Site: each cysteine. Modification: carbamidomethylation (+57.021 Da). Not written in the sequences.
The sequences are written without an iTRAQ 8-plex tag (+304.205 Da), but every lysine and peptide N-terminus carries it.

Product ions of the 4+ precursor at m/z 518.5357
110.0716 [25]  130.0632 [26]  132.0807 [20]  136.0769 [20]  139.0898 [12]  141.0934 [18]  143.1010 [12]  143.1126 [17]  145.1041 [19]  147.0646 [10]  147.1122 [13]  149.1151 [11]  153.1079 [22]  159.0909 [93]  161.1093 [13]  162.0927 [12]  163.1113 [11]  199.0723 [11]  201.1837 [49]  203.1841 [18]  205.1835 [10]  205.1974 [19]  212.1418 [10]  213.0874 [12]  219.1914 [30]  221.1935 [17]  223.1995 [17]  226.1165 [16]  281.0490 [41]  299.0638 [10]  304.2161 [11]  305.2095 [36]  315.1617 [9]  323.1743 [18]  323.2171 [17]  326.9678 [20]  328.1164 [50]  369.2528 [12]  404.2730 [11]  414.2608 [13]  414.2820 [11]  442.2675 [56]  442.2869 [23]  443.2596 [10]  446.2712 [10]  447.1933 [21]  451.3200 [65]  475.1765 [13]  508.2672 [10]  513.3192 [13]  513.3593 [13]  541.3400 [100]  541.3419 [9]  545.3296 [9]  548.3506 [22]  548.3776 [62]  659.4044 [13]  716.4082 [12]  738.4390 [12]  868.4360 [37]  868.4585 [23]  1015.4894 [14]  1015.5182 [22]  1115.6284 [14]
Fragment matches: 451.3200 is y1+, 548.3776 is y2+, 442.2675 is b1+, 541.3400 is b2+, 868.4360 is b5+, 1015.5182 is b6+, 508.2672 is b6++, 659.4044 is y3-NH3+, 414.2820 is a1+, 323.1743 is internal PPQ, 328.1164 is internal PDD, 110.0716 is immonium H, 159.0909 is immonium W
Best match: HVPDDFWPPQPK - confident
Modified residues: only the fixed ones
Calculated monoisotopic mass: 2070.1148 Da
Precursor mass error: -0.5 ppm
Bonds covered: 6 of 11
Source protein: FLII actin remodeling protein (FLII, A0ABI8AFV7)
Location: 691-702
Taxon: Felis catus
Measured neutral mass: 2070.114 Da

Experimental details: Species: Felis catus. Sample details: time: 7 days post-infection. Proteolytic enzyme: trypsin. Instrument for these spectra: TripleTOF 5600.